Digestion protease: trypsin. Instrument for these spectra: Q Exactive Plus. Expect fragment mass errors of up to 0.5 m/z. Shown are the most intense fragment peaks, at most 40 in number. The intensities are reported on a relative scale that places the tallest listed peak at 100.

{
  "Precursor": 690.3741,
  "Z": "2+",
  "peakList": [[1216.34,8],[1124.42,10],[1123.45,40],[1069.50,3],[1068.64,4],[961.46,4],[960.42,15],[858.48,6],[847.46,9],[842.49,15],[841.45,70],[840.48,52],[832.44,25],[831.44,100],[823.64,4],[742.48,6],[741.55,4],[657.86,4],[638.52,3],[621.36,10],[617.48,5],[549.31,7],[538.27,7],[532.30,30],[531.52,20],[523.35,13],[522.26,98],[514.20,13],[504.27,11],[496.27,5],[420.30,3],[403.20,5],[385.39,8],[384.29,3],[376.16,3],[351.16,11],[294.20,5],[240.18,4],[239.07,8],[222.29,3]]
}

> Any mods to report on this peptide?
Nope.

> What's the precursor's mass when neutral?
1378.734 Da, i.e. (m/z − 1.00728) × 2.

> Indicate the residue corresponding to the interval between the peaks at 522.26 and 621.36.
Difference 99.10, in line with valine (V) (residue mass 99.07).

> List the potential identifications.
QKYEPLVPMFK
Reliability: near certain, 99%

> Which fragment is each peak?
- y2, 294.20
- y4, 522.26
- y5, 621.36
- y7, 831.44
- y8, 960.42
- y9, 1123.45
- b3, 420.30
- b4, 549.31
- b7, 858.48
- y4-H2O, 504.27
- b2-H2O, 239.07
- b3-NH3, 403.20
- b4-NH3, 532.30
- b6-NH3, 742.48
- b7-H2O, 840.48
- b7-NH3, 841.45
- b9-H2O, 1068.64
- y4 M+1, 523.35
- y7 M+1, 832.44
- b7-NH3 M+1, 842.49
- y8 M+1, 961.46
- y9 M+1, 1124.42

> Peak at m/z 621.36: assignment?
Ion y5 is the peak at m/z 621.36: the last 5 residues (VPMFK), charge 1+.

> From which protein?
Ribonuclease R (rnr, O32231), residues 387 to 397.

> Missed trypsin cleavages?
No cut occurred after K2, so the count is 1.